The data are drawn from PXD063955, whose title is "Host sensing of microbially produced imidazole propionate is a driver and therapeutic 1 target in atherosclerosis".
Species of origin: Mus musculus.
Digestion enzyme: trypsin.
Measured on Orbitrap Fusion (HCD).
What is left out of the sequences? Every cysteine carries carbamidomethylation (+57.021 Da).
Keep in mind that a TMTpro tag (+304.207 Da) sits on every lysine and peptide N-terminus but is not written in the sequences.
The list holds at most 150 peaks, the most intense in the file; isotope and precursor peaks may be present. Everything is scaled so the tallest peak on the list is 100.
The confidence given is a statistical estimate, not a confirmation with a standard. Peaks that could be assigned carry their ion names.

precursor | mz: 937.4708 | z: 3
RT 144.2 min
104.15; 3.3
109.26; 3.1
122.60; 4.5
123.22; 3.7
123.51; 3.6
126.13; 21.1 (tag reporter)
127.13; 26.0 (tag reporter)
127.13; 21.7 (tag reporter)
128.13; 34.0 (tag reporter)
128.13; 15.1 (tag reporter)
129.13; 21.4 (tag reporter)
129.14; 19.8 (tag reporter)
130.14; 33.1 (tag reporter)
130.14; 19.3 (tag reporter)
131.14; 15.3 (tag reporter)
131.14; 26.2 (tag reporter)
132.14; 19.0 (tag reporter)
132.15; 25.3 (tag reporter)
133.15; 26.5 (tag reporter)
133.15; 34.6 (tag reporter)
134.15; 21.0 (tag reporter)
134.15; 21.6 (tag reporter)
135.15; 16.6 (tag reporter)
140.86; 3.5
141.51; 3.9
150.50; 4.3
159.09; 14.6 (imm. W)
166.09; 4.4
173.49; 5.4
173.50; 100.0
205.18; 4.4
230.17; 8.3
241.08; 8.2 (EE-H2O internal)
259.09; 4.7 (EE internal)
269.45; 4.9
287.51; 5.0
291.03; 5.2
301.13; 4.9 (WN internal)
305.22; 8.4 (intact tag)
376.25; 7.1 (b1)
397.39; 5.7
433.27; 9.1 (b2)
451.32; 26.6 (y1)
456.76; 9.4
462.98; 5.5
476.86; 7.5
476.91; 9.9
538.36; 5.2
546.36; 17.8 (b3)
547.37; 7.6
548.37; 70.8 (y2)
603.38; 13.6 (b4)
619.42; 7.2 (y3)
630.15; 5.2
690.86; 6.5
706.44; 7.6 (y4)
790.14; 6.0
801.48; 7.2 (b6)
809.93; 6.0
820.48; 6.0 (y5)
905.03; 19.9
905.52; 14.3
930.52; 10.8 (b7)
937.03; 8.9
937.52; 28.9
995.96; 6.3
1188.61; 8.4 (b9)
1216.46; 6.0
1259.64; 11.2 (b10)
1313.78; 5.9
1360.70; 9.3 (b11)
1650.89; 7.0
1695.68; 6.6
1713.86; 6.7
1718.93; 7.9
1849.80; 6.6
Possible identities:
1. AGLGPTEEEATGEEEWNSAPK, 99%
Mods: only the fixed ones
Formula: C109[13C]14H190N26[15N]4O44
Calculated monoisotopic mass: 2809.3903 Da
Precursor error: +0.1 ppm
Explained intensity: 65%
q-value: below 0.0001
Protein: Protein timeless homolog (Timeless, Q9R1X4)
Location: 1138-1158
Measured neutral mass: 2809.391 Da
Order not shown by the fragments: P5-T6, G12-W16